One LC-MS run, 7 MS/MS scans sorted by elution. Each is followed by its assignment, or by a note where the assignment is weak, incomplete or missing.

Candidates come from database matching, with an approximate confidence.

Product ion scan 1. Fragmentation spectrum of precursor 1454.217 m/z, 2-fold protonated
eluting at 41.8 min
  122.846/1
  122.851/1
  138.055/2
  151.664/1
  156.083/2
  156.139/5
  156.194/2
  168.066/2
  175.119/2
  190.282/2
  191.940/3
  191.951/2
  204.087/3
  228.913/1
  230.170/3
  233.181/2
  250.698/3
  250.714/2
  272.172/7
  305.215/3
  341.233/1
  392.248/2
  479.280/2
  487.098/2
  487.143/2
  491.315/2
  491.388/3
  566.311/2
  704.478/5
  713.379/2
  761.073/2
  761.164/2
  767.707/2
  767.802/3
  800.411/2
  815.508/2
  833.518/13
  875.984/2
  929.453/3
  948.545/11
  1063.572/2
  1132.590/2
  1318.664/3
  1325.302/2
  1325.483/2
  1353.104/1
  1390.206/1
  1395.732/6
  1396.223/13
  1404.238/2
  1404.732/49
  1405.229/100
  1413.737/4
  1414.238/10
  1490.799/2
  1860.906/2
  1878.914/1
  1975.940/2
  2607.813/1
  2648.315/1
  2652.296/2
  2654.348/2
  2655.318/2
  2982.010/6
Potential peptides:
#1 [TMTpro]-SSSFSEEK[TMTpro]GES[Phospho]DDEK[TMTpro]PR with an M+1 precursor, probability 99%
Share of listed intensity explained: 66% | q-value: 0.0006 | Taxon: Mus musculus | Residues the ladder does not order: E7-K8, G9-S11
Peak identities:
  122.846/1 (?)
  122.851/1 (?)
  138.055/2 (?)
  151.664/1 (?)
  156.083/2 (?)
  156.139/5 (?)
  156.194/2 (?)
  168.066/2 (?)
  175.119/2 (y1)
  190.282/2 (?)
  191.940/3 (?)
  191.951/2 (?)
  204.087/3 (?)
  228.913/1 (?)
  230.170/3 (?)
  233.181/2 (?)
  250.698/3 (?)
  250.714/2 (?)
  272.172/7 (y2)
  305.215/3 (whole tag)
  341.233/1 (?)
  392.248/2 (b1)
  479.280/2 (b2)
  487.098/2 (?)
  487.143/2 (?)
  491.315/2 (?)
  491.388/3 (?)
  566.311/2 (b3)
  704.478/5 (y3)
  713.379/2 (b4)
  761.073/2 (?)
  761.164/2 (?)
  767.707/2 (?)
  767.802/3 (?)
  800.411/2 (b5)
  815.508/2 (y4-H2O)
  833.518/13 (y4)
  875.984/2 (y10-H3PO4++)
  929.453/3 (b6)
  948.545/11 (y5)
  1063.572/2 (y6)
  1132.590/2 (y7-H3PO4)
  1318.664/3 (y9-H3PO4)
  1325.302/2 (?)
  1325.483/2 (?)
  1353.104/1 (?)
  1390.206/1 (?)
  1395.732/6 (?)
  1396.223/13 (?)
  1404.238/2 (?)
  1404.732/49 (precursor-H3PO4++)
  1405.229/100 (precursor-H3PO4++ iso1)
  1413.737/4 (?)
  1414.238/10 (?)
  1490.799/2 (b8)
  1860.906/2 (b12-H3PO4)
  1878.914/1 (?)
  1975.940/2 (b13-H3PO4)
  2607.813/1 (?)
  2648.315/1 (?)
  2652.296/2 (?)
  2654.348/2 (?)
  2655.318/2 (?)
  2982.010/6 (?)

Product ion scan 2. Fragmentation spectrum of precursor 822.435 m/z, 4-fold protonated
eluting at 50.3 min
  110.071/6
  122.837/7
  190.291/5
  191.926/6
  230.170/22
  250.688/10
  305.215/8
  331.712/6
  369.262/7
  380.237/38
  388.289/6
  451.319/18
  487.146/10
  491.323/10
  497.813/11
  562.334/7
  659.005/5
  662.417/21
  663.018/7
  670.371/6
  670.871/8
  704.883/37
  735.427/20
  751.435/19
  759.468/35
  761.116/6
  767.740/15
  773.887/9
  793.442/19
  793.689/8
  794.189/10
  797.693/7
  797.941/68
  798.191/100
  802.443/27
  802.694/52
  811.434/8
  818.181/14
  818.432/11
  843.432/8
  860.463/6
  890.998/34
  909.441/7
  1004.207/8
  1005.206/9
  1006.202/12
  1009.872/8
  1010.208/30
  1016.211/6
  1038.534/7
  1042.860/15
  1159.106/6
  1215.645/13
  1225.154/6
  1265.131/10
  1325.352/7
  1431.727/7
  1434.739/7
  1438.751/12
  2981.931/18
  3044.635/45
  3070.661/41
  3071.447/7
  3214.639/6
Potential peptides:
#1 [TMTpro]-K[TMTpro]QEESES[Phospho]PVDRPLTENPPNK[TMTpro], probability 90%
Share of listed intensity explained: 46% | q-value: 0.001 | Taxon: Mus musculus | Peptide ends: one end was not made by the enzyme | Residues the ladder does not order: Q2-E3, S5-E6, P8-D10, R11-N16, P18-N19
Peak identities:
  110.071/6 (?)
  122.837/7 (?)
  190.291/5 (?)
  191.926/6 (?)
  230.170/22 (?)
  250.688/10 (?)
  305.215/8 (whole tag)
  331.712/6 (y3++)
  369.262/7 (b1++)
  380.237/38 (y4++)
  388.289/6 (?)
  451.319/18 (y1)
  487.146/10 (?)
  491.323/10 (?)
  497.813/11 (b3++)
  562.334/7 (b4++)
  659.005/5 (?)
  662.417/21 (y3)
  663.018/7 (?)
  670.371/6 (b6++)
  670.871/8 (b6++ iso1)
  704.883/37 (b7-H3PO4++)
  735.427/20 (y10++)
  751.435/19 (?)
  759.468/35 (y4)
  761.116/6 (?)
  767.740/15 (?)
  773.887/9 (?)
  793.442/19 (?)
  793.689/8 (?)
  794.189/10 (?)
  797.693/7 (?)
  797.941/68 (precursor-H3PO4++++)
  798.191/100 (precursor-H3PO4++++ iso1)
  802.443/27 (?)
  802.694/52 (?)
  811.434/8 (?)
  818.181/14 (precursor-NH3++++)
  818.432/11 (precursor-NH3++++ iso1)
  843.432/8 (?)
  860.463/6 (b10-H3PO4++)
  890.998/34 (y13++)
  909.441/7 (b10++)
  1004.207/8 (?)
  1005.206/9 (?)
  1006.202/12 (?)
  1009.872/8 (?)
  1010.208/30 (?)
  1016.211/6 (?)
  1038.534/7 (?)
  1042.860/15 (?)
  1159.106/6 (?)
  1215.645/13 (b16-H3PO4++)
  1225.154/6 (?)
  1265.131/10 (?)
  1325.352/7 (?)
  1431.727/7 (?)
  1434.739/7 (?)
  1438.751/12 (?)
  2981.931/18 (?)
  3044.635/45 (?)
  3070.661/41 (?)
  3071.447/7 (?)
  3214.639/6 (?)

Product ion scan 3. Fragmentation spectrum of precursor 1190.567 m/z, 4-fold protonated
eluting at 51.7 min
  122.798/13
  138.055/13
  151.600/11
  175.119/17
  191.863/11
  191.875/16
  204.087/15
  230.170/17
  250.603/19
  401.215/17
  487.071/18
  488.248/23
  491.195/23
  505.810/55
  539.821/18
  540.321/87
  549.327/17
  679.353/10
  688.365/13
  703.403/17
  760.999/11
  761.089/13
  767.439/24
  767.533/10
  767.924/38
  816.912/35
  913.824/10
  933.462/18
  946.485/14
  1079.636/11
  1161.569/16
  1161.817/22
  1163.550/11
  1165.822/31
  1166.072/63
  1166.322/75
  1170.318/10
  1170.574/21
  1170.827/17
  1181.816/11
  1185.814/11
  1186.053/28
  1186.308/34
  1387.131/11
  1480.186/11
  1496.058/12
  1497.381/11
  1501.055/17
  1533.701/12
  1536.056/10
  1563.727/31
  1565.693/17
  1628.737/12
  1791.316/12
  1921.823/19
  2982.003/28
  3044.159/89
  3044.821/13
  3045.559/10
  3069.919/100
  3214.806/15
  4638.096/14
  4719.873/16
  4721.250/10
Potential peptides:
#1 [TMTpro]-TK[TMTpro]GDS[Phospho]PTQEPASVC[Carbamidomethyl]EK[TMTpro]EPGSDQNC[Carbamidomethyl]TESSATVSPER with an M+1 precursor, probability 85%
Share of listed intensity explained: 48% | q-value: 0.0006 | Taxon: Mus musculus | Residues the ladder does not order: T1-D4, P6-E9, P10-E17, P18-D21, Q22-C24, T25-E26, S27-A29, T30-V31, P33-E34
Peak identities:
  122.798/13 (?)
  138.055/13 (?)
  151.600/11 (?)
  175.119/17 (y1)
  191.863/11 (?)
  191.875/16 (?)
  204.087/15 (?)
  230.170/17 (?)
  250.603/19 (?)
  401.215/17 (y3)
  487.071/18 (?)
  488.248/23 (y4)
  491.195/23 (?)
  505.810/55 (b4++)
  539.821/18 (?)
  540.321/87 (b5-H3PO4++)
  549.327/17 (?)
  679.353/10 (b7-H2O++)
  688.365/13 (y6)
  703.403/17 (b8-H3PO4++)
  760.999/11 (?)
  761.089/13 (?)
  767.439/24 (?)
  767.533/10 (?)
  767.924/38 (b9-H3PO4++)
  816.912/35 (b9++)
  913.824/10 (?)
  933.462/18 (y9)
  946.485/14 (b17+++)
  1079.636/11 (b5-H3PO4)
  1161.569/16 (?)
  1161.817/22 (?)
  1163.550/11 (y11)
  1165.822/31 (precursor-H3PO4++++)
  1166.072/63 (precursor-H3PO4++++ iso1)
  1166.322/75 (precursor-H3PO4++++ iso2)
  1170.318/10 (?)
  1170.574/21 (?)
  1170.827/17 (?)
  1181.816/11 (?)
  1185.814/11 (precursor-H2O++++)
  1186.053/28 (precursor-NH3++++)
  1186.308/34 (precursor-NH3++++ iso1)
  1387.131/11 (?)
  1480.186/11 (?)
  1496.058/12 (?)
  1497.381/11 (?)
  1501.055/17 (?)
  1533.701/12 (?)
  1536.056/10 (?)
  1563.727/31 (y26++)
  1565.693/17 (y14)
  1628.737/12 (?)
  1791.316/12 (y30++)
  1921.823/19 (y18)
  2982.003/28 (?)
  3044.159/89 (?)
  3044.821/13 (?)
  3045.559/10 (?)
  3069.919/100 (?)
  3214.806/15 (?)
  4638.096/14 (?)
  4719.873/16 (?)
  4721.250/10 (?)

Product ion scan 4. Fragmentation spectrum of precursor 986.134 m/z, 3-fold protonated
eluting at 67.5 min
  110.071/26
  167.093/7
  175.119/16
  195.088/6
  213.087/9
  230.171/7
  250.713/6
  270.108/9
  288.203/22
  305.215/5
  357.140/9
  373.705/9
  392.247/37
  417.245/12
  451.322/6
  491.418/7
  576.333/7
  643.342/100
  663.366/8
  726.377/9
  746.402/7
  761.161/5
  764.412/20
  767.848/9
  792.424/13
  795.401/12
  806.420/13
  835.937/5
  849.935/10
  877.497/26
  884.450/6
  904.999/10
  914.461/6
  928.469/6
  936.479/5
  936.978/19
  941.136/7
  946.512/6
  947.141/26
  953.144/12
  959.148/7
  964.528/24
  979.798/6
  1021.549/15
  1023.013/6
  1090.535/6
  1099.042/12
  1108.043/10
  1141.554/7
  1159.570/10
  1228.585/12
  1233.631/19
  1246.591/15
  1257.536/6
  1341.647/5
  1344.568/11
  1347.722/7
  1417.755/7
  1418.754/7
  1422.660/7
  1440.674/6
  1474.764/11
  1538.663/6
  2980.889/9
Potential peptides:
#1 [TMTpro]-SPSSTLSGPDLAGHSSSATST[Phospho]PEELR with an M+1 precursor, probability 95%
Share of listed intensity explained: 72% | Taxon: Mus musculus | Residues the ladder does not order: P2-S3, P9-D10, L11-A12, S16-T19, S20-T21, P22-E23
Peak identities:
  110.071/26 (immonium H)
  167.093/7 (GH-CO internal)
  175.119/16 (y1)
  195.088/6 (GH internal)
  213.087/9 (PD internal)
  230.171/7 (?)
  250.713/6 (?)
  270.108/9 (GPD internal)
  288.203/22 (y2)
  305.215/5 (whole tag)
  357.140/9 (SGPD internal)
  373.705/9 (?)
  392.247/37 (b1)
  417.245/12 (y3)
  451.322/6 (?)
  491.418/7 (?)
  576.333/7 (b3)
  643.342/100 (y5)
  663.366/8 (b4)
  726.377/9 (y6-H3PO4)
  746.402/7 (b5-H2O)
  761.161/5 (?)
  764.412/20 (b5)
  767.848/9 (?)
  792.424/13 (?)
  795.401/12 (?)
  806.420/13 (b14++)
  835.937/5 (?)
  849.935/10 (b15++)
  877.497/26 (b6)
  884.450/6 (b16-H2O++)
  904.999/10 (?)
  914.461/6 (y8-H3PO4)
  928.469/6 (?)
  936.479/5 (?)
  936.978/19 (?)
  941.136/7 (?)
  946.512/6 (b7-H2O)
  947.141/26 (?)
  953.144/12 (precursor-H3PO4+++)
  959.148/7 (?)
  964.528/24 (b7)
  979.798/6 (precursor-H2O+++)
  1021.549/15 (b8)
  1023.013/6 (b19++)
  1090.535/6 (?)
  1099.042/12 (?)
  1108.043/10 (b21-H3PO4++)
  1141.554/7 (y23-H3PO4++)
  1159.570/10 (y11-H3PO4)
  1228.585/12 (?)
  1233.631/19 (b10)
  1246.591/15 (y12-H3PO4)
  1257.536/6 (y11)
  1341.647/5 (?)
  1344.568/11 (y12)
  1347.722/7 (?)
  1417.755/7 (b12)
  1418.754/7 (b12 iso1)
  1422.660/7 (?)
  1440.674/6 (y14-H3PO4)
  1474.764/11 (b13)
  1538.663/6 (y14)
  2980.889/9 (?)

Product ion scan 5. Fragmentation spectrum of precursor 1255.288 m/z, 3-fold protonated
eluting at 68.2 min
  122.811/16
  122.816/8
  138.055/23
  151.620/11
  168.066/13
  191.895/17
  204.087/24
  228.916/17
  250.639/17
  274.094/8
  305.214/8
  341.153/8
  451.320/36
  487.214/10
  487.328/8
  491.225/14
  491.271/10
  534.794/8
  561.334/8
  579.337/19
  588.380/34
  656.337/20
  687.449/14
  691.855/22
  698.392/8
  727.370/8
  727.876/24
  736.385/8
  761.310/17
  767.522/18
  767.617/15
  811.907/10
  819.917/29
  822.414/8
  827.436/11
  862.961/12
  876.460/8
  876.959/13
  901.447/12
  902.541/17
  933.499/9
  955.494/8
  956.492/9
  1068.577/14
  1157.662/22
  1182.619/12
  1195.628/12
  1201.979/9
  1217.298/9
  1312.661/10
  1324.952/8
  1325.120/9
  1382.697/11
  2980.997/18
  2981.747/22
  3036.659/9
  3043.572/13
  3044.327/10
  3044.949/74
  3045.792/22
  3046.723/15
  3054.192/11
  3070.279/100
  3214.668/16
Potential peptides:
#1 [TMTpro]-QQHEQLNEAAQGILTGPGDM[Oxidation]S[Phospho]PSASQVHK[TMTpro] with an M+1 precursor, probability 90%
#2 [TMTpro]-QQHEQLNEAAQGILT[Phospho]GPGDM[Oxidation]SPSASQVHK[TMTpro] with an M+1 precursor, probability 10%
Positional isomers that this scan does not fully resolve.
Share of listed intensity explained: 35% | Taxon: Mus musculus | Residues the ladder does not order: Q1-Q2, Q11-G12, L14-S21, P22-A24, S25-Q26
Peak identities (first sequence):
  122.811/16 (?)
  122.816/8 (?)
  138.055/23 (?)
  151.620/11 (?)
  168.066/13 (?)
  191.895/17 (?)
  204.087/24 (?)
  228.916/17 (?)
  250.639/17 (?)
  274.094/8 (?)
  305.214/8 (whole tag)
  341.153/8 (?)
  451.320/36 (y1)
  487.214/10 (?)
  487.328/8 (?)
  491.225/14 (?)
  491.271/10 (?)
  534.794/8 (b6++)
  561.334/8 (b2)
  579.337/19 (y8++)
  588.380/34 (y2)
  656.337/20 (b8++)
  687.449/14 (y3)
  691.855/22 (b9++)
  698.392/8 (b3)
  727.370/8 (b10++)
  727.876/24 (b10++ iso1)
  736.385/8 (?)
  761.310/17 (?)
  767.522/18 (?)
  767.617/15 (?)
  811.907/10 (?)
  819.917/29 (b12++)
  822.414/8 (?)
  827.436/11 (b4)
  862.961/12 (?)
  876.460/8 (b13++)
  876.959/13 (b13++ iso1)
  901.447/12 (?)
  902.541/17 (y5)
  933.499/9 (?)
  955.494/8 (b5)
  956.492/9 (b5 iso1)
  1068.577/14 (b6)
  1157.662/22 (y8)
  1182.619/12 (b7)
  1195.628/12 (?)
  1201.979/9 (?)
  1217.298/9 (?)
  1312.661/10 (?)
  1324.952/8 (?)
  1325.120/9 (?)
  1382.697/11 (b9)
  2980.997/18 (?)
  2981.747/22 (?)
  3036.659/9 (?)
  3043.572/13 (?)
  3044.327/10 (?)
  3044.949/74 (?)
  3045.792/22 (?)
  3046.723/15 (?)
  3054.192/11 (?)
  3070.279/100 (?)
  3214.668/16 (?)

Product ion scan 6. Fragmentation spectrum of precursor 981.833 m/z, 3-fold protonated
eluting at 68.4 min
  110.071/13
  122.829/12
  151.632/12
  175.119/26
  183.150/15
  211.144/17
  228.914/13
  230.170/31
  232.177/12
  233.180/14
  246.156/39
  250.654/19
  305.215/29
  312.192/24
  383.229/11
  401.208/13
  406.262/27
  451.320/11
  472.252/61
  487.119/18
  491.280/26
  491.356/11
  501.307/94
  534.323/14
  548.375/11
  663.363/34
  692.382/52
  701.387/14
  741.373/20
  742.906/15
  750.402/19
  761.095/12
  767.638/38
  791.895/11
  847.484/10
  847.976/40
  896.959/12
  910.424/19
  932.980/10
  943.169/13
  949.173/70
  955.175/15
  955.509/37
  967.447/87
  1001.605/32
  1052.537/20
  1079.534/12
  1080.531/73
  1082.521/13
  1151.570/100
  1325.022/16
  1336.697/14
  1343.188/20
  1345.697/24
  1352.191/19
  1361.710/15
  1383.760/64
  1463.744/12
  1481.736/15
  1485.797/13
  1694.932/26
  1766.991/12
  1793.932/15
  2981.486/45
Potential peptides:
#1 [TMTpro]-TQESC[Carbamidomethyl]GIAPLTPS[Phospho]Q[Deamidated]SPK[TMTpro]PEAR, probability 90%
Share of listed intensity explained: 65% | Taxon: Mus musculus | Residues the ladder does not order: P9-L10, P12-S15, P16-K17, P18-E19
Peak identities:
  110.071/13 (?)
  122.829/12 (?)
  151.632/12 (?)
  175.119/26 (y1)
  183.150/15 (PL-CO internal)
  211.144/17 (PL internal)
  228.914/13 (?)
  230.170/31 (?)
  232.177/12 (?)
  233.180/14 (?)
  246.156/39 (y2)
  250.654/19 (?)
  305.215/29 (whole tag)
  312.192/24 (PLT internal)
  383.229/11 (APLT internal)
  401.208/13 (?)
  406.262/27 (b1)
  451.320/11 (?)
  472.252/61 (y4)
  487.119/18 (?)
  491.280/26 (?)
  491.356/11 (?)
  501.307/94 (y6++)
  534.323/14 (b2)
  548.375/11 (?)
  663.363/34 (b3)
  692.382/52 (y10-H3PO4++)
  701.387/14 (?)
  741.373/20 (y10++)
  742.906/15 (y11-H3PO4++)
  750.402/19 (b4)
  761.095/12 (?)
  767.638/38 (?)
  791.895/11 (y11++)
  847.484/10 (?)
  847.976/40 (y13-H3PO4++)
  896.959/12 (y13++)
  910.424/19 (b5)
  932.980/10 (?)
  943.169/13 (?)
  949.173/70 (precursor-H3PO4+++)
  955.175/15 (?)
  955.509/37 (?)
  967.447/87 (b6)
  1001.605/32 (y6)
  1052.537/20 (a7)
  1079.534/12 (?)
  1080.531/73 (b7)
  1082.521/13 (?)
  1151.570/100 (b8)
  1325.022/16 (?)
  1336.697/14 (?)
  1343.188/20 (?)
  1345.697/24 (?)
  1352.191/19 (?)
  1361.710/15 (b10)
  1383.760/64 (y10-H3PO4)
  1463.744/12 (?)
  1481.736/15 (y10)
  1485.797/13 (?)
  1694.932/26 (y13-H3PO4)
  1766.991/12 (?)
  1793.932/15 (?)
  2981.486/45 (?)

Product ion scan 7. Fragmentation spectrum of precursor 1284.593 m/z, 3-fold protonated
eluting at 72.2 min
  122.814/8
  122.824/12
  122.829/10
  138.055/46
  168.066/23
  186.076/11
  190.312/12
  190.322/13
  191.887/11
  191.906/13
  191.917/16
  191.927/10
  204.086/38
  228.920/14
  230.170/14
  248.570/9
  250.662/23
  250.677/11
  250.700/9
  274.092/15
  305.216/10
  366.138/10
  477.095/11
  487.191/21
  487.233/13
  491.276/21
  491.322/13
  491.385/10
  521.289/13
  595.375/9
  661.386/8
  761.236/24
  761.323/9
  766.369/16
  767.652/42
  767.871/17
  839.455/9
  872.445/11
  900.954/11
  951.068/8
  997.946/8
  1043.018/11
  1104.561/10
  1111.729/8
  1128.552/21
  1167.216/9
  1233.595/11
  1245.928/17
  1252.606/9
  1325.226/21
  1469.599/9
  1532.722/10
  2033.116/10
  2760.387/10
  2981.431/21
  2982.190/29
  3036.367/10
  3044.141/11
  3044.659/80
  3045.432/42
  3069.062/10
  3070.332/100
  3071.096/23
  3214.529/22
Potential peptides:
#1 [TMTpro]-TDSFSNTASS[Phospho]PDATSPTGPLPSDQHQEDSGK[TMTpro] with an M+2 precursor, probability 25%
#2 [TMTpro]-TDSFSNTASSPDATS[Phospho]PTGPLPSDQHQEDSGK[TMTpro] with an M+2 precursor, probability 10%
#3 [TMTpro]-TDSFSNTAS[Phospho]SPDATSPTGPLPSDQ[Deamidated]HQEDSGK[TMTpro] with an M+1 precursor, probability 5%
#4 [TMTpro]-TDSFS[Phospho]NTASSPDATSPTGPLPSDQHQEDSGK[TMTpro] with an M+2 precursor, probability 5%
Peak identities (first sequence):
  122.814/8 (?)
  122.824/12 (?)
  122.829/10 (?)
  138.055/46 (?)
  168.066/23 (?)
  186.076/11 (?)
  190.312/12 (?)
  190.322/13 (?)
  191.887/11 (?)
  191.906/13 (?)
  191.917/16 (?)
  191.927/10 (?)
  204.086/38 (?)
  228.920/14 (?)
  230.170/14 (?)
  248.570/9 (?)
  250.662/23 (?)
  250.677/11 (?)
  250.700/9 (?)
  274.092/15 (?)
  305.216/10 (whole tag)
  366.138/10 (?)
  477.095/11 (?)
  487.191/21 (?)
  487.233/13 (?)
  491.276/21 (?)
  491.322/13 (?)
  491.385/10 (?)
  521.289/13 (b2)
  595.375/9 (y3)
  661.386/8 (?)
  761.236/24 (?)
  761.323/9 (?)
  766.369/16 (y11++)
  767.652/42 (?)
  767.871/17 (?)
  839.455/9 (?)
  872.445/11 (?)
  900.954/11 (?)
  951.068/8 (?)
  997.946/8 (?)
  1043.018/11 (?)
  1104.561/10 (y7)
  1111.729/8 (?)
  1128.552/21 (b8)
  1167.216/9 (?)
  1233.595/11 (?)
  1245.928/17 (?)
  1252.606/9 (?)
  1325.226/21 (?)
  1469.599/9 (?)
  1532.722/10 (?)
  2033.116/10 (?)
  2760.387/10 (?)
  2981.431/21 (?)
  2982.190/29 (?)
  3036.367/10 (?)
  3044.141/11 (?)
  3044.659/80 (?)
  3045.432/42 (?)
  3069.062/10 (?)
  3070.332/100 (?)
  3071.096/23 (?)
  3214.529/22 (?)

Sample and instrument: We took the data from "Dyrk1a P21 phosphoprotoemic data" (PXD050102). The sample originates from Mus musculus. Sample conditions: material: whole brain; time: postnatal day 21; extract: phosphopeptide immunoaffinity enrichment. Proteolysis was carried out with trypsin. Instrument and fragmentation method: Orbitrap Fusion, HCD.